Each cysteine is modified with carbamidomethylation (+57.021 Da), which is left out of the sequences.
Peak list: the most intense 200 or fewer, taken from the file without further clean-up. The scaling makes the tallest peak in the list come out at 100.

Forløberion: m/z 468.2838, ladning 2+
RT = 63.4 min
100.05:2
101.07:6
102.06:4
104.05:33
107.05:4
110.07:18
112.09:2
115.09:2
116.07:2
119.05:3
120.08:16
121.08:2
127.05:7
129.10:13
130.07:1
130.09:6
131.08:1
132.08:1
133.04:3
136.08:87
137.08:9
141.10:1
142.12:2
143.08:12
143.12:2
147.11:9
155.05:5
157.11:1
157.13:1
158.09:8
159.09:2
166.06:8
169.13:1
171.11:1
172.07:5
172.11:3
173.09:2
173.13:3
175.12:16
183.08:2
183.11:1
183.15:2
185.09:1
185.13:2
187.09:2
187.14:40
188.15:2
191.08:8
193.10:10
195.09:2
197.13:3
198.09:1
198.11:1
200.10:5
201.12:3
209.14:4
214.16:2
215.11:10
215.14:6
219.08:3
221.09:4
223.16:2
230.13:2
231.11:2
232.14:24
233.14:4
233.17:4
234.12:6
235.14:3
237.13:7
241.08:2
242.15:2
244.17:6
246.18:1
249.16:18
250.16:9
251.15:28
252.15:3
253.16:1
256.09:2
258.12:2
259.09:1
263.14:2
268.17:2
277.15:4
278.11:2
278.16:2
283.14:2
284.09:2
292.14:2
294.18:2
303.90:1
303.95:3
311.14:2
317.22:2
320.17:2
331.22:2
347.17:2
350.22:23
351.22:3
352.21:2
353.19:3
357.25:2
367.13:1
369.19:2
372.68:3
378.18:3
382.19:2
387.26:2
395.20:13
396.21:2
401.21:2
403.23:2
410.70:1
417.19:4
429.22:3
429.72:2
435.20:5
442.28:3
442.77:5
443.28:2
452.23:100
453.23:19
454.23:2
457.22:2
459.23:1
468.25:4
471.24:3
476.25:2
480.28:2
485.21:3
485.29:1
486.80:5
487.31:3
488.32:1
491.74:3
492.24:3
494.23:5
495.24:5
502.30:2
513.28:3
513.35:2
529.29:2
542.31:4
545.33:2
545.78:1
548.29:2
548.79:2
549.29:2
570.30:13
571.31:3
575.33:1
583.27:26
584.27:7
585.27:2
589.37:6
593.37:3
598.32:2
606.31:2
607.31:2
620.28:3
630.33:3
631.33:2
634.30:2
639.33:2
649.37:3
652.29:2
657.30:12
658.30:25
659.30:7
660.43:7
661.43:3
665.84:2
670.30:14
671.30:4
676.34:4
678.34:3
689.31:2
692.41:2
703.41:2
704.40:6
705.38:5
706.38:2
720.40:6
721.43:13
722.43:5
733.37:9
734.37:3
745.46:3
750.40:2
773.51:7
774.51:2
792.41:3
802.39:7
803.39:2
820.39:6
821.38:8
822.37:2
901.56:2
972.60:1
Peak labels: {"147.11": "y1", "246.18": "y2", "317.22": "y3", "480.28": "y4", "593.37": "y5", "721.43": "y6", "215.14": "b2", "129.10": "y1-H2O", "130.09": "y1-NH3", "704.40": "y6-NH3", "197.13": "b2-H2O", "187.14": "a2", "101.07": "Imm-Q", "136.08": "Imm-Y", "137.08": "Imm-Y isotope", "188.15": "a2 isotope", "722.43": "y6 isotope"}
Assignment: TIQLYAVK (0.98)
Modifications: none
Formula: C44H74N10O12
Explained intensity: 19%
Bonds covered: 6 of 7
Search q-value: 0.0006
From protein: Conserved oligomeric Golgi complex subunit 5 (Cog5, Q8C0L8)
Residues: 514-521
Protein's organism: Mus musculus
Measured neutral mass: 934.553 Da
Order taken from the database: T1-I2
Probable second peptide in the scan: IHVYGYSMGYGR, charge 3, m/z 468.22; its peaks: y1 175.12, y2 232.14, b2 251.15, b3 350.22, y3 395.20, y4 452.23, b5 570.30, y5 583.27, y6 670.30, b6 733.37

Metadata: organism=Mus musculus. Digestion of the proteins employed trypsin. Instrument: Q Exactive HF-X; fragmentation: HCD.